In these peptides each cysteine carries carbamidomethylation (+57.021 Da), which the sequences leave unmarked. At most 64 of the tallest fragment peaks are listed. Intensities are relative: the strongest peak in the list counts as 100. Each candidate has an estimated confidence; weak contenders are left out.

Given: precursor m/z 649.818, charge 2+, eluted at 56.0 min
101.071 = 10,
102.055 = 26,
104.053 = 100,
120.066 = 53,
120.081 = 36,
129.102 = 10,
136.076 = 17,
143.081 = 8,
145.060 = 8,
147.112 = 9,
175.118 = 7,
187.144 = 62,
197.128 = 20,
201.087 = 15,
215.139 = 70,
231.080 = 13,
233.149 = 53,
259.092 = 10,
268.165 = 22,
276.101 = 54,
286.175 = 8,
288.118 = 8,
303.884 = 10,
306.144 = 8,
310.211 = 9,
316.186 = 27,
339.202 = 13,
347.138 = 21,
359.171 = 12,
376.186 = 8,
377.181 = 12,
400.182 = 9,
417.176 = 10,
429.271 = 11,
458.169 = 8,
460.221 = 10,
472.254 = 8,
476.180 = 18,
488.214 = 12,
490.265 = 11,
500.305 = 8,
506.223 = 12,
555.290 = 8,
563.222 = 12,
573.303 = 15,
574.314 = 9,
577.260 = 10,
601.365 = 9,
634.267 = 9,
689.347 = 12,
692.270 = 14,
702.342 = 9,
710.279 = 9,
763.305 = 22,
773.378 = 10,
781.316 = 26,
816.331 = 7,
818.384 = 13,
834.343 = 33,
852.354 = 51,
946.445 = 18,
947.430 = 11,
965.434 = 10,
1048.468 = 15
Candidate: SGMAESFAALTLT
Reliability: secure, 99%
Chemical formula: C56H91N13O20S | Monoisotopic mass: 1297.6224 Da | Bond coverage: 10 of 12 | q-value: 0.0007 | Organism: Homo sapiens | Residues the ladder does not order: S1-G2, S6-F7
Annotation:
120.07,y(1)
233.15,y(2)
145.06,b(2)
276.10,b(3)
347.14,b(4)
476.18,b(5)
710.28,b(7)
781.32,b(8)
852.35,b(9)
965.43,b(10)
102.06,y(1)-H2O
215.14,y(2)-H2O
316.19,y(3)-H2O
429.27,y(4)-H2O
500.31,y(5)-H2O
458.17,b(5)-H2O
692.27,b(7)-H2O
763.31,b(8)-H2O
834.34,b(9)-H2O
947.43,b(10)-H2O
1048.47,b(11)-H2O
143.08,internal-AA
201.09,internal-AE
268.17,internal-ALT-H2O
286.18,internal-ALT
288.12,internal-AES
306.14,internal-SFA
377.18,internal-SFAA
104.05,immonium M
120.08,immonium F

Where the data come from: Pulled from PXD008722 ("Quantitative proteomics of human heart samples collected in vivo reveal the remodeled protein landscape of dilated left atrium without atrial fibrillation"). Taxon: Homo sapiens. Sample conditions: material: right atrium biopsy; clinical group: mitral valve regurgitation; fraction: 1. Digested with trypsin. Note that the data were acquired on Q Exactive with HCD fragmentation.